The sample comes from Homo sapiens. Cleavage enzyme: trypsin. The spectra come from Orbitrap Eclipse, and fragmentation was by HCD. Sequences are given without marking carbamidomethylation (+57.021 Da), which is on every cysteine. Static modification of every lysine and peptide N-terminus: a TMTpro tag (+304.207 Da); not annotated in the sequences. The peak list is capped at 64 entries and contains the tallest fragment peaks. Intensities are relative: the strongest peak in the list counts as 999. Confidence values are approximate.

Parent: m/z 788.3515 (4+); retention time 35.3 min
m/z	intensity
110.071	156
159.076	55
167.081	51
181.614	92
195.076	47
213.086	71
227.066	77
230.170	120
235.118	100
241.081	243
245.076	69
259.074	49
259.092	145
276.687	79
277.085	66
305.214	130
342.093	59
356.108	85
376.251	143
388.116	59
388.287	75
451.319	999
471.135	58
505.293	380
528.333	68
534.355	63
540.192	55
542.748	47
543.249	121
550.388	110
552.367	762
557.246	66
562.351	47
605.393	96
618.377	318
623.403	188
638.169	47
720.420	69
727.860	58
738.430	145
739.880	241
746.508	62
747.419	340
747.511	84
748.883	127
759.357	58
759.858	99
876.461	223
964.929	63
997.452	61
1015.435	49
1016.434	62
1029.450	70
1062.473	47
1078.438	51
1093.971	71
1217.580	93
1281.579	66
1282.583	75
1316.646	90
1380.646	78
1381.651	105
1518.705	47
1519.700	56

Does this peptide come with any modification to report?
Reportable modification: yes; oxidation on M6 and phosphorylation on S12.

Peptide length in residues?
The peptide has 21 residues.

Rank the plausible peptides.
AELEEM(ox)EEVHPS(ph)DEEEEDATK, probability 99%

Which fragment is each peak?
y1 at 451.32, y2 at 552.37, y2^2 at 276.69, y3 at 623.40, y4 at 738.43, b1 at 376.25, b2 at 505.29, b3 at 618.38, b4 at 747.42, b5 at 876.46, b8 at 1281.58, b9 at 1380.65, b10^2 at 759.36, y2-H2O at 534.36, y3-H2O at 605.39, y4-H2O at 720.42, b8-CH4SO at 1217.58, b9-CH4SO at 1316.65, int DE-H2O at 227.07, int HP at 235.12, int EE-H2O at 241.08, int DE at 245.08, int EM(ox)-H2O at 259.07, int EE at 259.09, int EM(ox) at 277.09, int PS(ph)DEE at 638.17, imm(H) at 110.07, whole tag at 305.21, b10^2 isotope at 759.86, b8 isotope at 1282.58, b9 isotope at 1381.65

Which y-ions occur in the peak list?
y1, y2, y3 and y4.

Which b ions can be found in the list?
b1, b2, b3, b4, b5, b8, b9 and b10.

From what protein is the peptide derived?
Microtubule-associated protein 1A (MAP1A, P78559), residues 656 to 676.